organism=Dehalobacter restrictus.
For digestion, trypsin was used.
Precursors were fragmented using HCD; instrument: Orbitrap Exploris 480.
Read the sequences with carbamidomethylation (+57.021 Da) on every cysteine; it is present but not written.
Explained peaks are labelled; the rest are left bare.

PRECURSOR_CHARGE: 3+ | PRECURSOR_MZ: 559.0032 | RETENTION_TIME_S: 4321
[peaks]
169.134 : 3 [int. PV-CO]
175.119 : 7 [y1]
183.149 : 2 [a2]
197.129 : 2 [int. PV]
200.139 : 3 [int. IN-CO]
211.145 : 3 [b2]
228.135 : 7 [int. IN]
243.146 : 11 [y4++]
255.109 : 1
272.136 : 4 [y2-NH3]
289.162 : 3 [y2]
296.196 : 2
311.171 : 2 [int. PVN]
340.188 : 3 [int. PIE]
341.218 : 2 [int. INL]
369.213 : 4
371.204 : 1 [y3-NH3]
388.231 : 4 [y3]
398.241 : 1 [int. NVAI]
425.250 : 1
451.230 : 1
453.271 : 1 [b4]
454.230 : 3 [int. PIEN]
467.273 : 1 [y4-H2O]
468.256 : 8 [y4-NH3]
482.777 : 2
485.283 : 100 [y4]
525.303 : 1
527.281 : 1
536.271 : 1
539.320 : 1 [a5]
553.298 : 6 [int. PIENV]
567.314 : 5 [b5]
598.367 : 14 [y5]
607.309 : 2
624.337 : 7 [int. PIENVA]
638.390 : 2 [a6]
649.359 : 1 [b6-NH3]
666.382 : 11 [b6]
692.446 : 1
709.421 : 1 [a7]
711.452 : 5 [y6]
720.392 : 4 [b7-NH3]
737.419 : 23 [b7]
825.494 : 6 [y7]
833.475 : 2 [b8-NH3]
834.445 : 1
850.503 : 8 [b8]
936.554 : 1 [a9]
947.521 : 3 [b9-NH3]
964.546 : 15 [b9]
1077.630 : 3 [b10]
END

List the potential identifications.
1) IPIENVAINLIPVNR (98%)

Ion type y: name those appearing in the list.
y1, y2, y3, y4, y5, y6 and y7.

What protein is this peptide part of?
Probable transcriptional regulatory protein GQ588_09005 (GQ588_09005, A0A857DJT9), residues 194 to 208.